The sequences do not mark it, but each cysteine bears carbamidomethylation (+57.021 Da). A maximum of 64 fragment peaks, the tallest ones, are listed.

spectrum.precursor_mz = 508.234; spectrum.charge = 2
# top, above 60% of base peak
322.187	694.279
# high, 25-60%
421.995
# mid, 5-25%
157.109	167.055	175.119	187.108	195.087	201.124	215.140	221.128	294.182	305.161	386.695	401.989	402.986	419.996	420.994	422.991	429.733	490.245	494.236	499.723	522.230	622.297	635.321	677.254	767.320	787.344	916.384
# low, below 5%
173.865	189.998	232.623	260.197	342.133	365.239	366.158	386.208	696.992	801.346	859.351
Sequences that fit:
- RYSDGDFR (prob. 99%)
Modifications: none
Theoretical neutral mass: 1014.4519 Da
Share of listed intensity explained: 52%
Bond coverage: 4 of 7
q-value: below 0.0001
Protein match: Fumarate reductase iron-sulfur subunit (frdB2, O66892)
Position in protein: 7-14
Taxon: Aquifex aeolicus
Precursor neutral mass: 1014.453 Da
What each peak is:
y1 +R: 175.119
y2 +F: 322.187
y4 +GD: 494.236
y7 +YSD: 859.351
b4: 522.230
b6 +GD: 694.279
y1-H2O: 157.109
y2-NH3: 305.161
b6-NH3: 677.254
precursor-NH3++: 499.723

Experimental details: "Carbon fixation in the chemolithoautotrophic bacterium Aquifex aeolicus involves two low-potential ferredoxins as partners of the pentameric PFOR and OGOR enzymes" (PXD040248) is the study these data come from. The origin of the sample is Aquifex aeolicus. Sample details: strain: VF5; material: cells; medium: SME mineral medium with thiosulfate under H2/CO2; time: late exponential phase; extract: total protein extract (5% SDS), S-Trap digestion. The proteins had been digested by trypsin. Precursors were fragmented using HCD; instrument: Q Exactive.